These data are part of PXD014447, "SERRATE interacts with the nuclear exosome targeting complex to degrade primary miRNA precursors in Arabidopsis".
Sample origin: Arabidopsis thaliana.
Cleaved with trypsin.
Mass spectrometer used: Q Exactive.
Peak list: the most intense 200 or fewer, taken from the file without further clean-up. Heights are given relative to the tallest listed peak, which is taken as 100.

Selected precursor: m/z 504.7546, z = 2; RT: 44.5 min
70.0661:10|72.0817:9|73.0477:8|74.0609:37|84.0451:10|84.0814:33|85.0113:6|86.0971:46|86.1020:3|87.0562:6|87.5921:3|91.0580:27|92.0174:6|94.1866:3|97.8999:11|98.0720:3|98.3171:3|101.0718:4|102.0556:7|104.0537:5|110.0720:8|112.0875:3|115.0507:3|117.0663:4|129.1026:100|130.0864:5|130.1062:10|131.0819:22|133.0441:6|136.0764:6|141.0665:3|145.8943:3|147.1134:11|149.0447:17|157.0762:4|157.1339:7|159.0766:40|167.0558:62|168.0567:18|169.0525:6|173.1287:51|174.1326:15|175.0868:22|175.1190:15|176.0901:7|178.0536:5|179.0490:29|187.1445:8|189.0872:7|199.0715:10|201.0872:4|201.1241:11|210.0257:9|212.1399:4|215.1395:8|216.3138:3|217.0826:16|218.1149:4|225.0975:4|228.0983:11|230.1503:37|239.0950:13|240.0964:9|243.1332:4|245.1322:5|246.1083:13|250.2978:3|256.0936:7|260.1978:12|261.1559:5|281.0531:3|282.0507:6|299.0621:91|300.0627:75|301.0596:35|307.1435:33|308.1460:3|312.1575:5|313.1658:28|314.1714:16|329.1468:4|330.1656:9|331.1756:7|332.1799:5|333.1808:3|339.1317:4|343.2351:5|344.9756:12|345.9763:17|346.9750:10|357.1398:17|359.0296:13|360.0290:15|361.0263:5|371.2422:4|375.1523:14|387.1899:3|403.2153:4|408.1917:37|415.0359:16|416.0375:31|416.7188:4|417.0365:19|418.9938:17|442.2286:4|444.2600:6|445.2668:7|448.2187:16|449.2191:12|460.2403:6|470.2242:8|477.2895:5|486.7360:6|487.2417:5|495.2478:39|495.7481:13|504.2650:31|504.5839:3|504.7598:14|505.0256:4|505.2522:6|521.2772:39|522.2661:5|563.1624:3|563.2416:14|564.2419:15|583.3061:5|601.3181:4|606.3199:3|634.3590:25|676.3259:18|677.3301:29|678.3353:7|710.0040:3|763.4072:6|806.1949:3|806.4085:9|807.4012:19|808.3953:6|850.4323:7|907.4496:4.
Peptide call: TGSEILTKC(cam)
Match probability: 0.99
Modifications: carbamidomethylation on C9; Chemical formula: C41H73N11O16S; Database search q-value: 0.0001; Measured neutral mass: 1007.495 Da; Order not fixed by the main ion series: none
Peaks accounted for: a1 = 74.06 | immonium E-H2O = 84.05 | immonium K-NH3 = 84.08 | immonium L/I = 86.10 | immonium E = 102.06 | a2 = 131.08 | immonium C(cam) = 133.04 | b2-H2O = 141.07 | b2 = 159.08 | y1 = 179.05 | a3 = 218.11 | b3-H2O = 228.10 | b3 = 246.11 | y2 = 307.14 | y2 iso1 = 308.15 | int(SEI-H2O) = 312.16 | int(SEI) = 330.17 | int(LTK) = 343.24 | b4-H2O = 357.14 | b4 = 375.15 | int(GSEI) = 387.19 | y3 = 408.19 | y7-H2O^2 = 416.72 | b5-H2O = 470.22 | y4 = 521.28 | b6-H2O = 583.31 | b6 = 601.32 | y5 = 634.36 | y6 = 763.41 | y7 = 850.43 | y8 = 907.45